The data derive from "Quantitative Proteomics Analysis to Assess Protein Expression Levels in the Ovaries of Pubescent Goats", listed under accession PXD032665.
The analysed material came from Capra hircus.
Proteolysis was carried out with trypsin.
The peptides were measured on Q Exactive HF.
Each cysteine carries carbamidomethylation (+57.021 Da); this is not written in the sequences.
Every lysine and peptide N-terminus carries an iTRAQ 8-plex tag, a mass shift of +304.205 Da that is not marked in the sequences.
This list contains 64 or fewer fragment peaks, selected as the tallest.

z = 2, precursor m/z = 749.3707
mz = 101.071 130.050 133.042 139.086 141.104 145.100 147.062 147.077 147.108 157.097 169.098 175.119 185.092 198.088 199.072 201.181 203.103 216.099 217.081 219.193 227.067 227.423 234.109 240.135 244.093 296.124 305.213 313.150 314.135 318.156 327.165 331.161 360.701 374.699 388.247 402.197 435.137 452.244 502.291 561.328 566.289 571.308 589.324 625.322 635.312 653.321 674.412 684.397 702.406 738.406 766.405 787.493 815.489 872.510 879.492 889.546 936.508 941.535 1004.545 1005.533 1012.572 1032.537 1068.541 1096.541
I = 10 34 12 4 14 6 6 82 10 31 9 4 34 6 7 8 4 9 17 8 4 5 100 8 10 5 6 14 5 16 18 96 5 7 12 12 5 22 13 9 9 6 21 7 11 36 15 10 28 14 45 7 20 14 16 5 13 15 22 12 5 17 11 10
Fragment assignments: y1 +Q (147.077), y2 +S (234.109), y3 +P (331.161), y4 +A (402.197), b1 +M[Oxidation] (452.244), b2 +N (566.289), b3 +S (653.321), b4 +L (766.405), b5 +L (879.492), b6 +G (936.508), b7 +C (1096.541), y1-NH3 (130.050), y2-H2O (216.099), y2-NH3 (217.081), y3-H2O (313.150), y3-NH3 (314.135), b2-CH4SO (502.291), b3-CH4SO (589.324), b3-H2O (635.312), b4-CH4SO (702.406), b5-CH4SO (815.489), b6-CH4SO (872.510), b7-CH4SO (1032.537), a3 (625.322), a4 (738.406), a7 (1068.541), internal-PS-CO (157.097), internal-AP (169.098), internal-PS (185.092), imm. Q (101.071), imm. C(cam) (133.042), tag ion (305.213)
Likeliest peptide: M[Oxidation]NSLLGCAPSQ
Confidence in the match: almost certain
Elemental formula: C54[13C]7H104N17[15N]O21S2 | Monoisotopic mass: 1496.7270 Da | Explained intensity: 74% | Backbone bonds with an ion: 10 of 10 | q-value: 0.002 | Peptide ends: one end was not made by the enzyme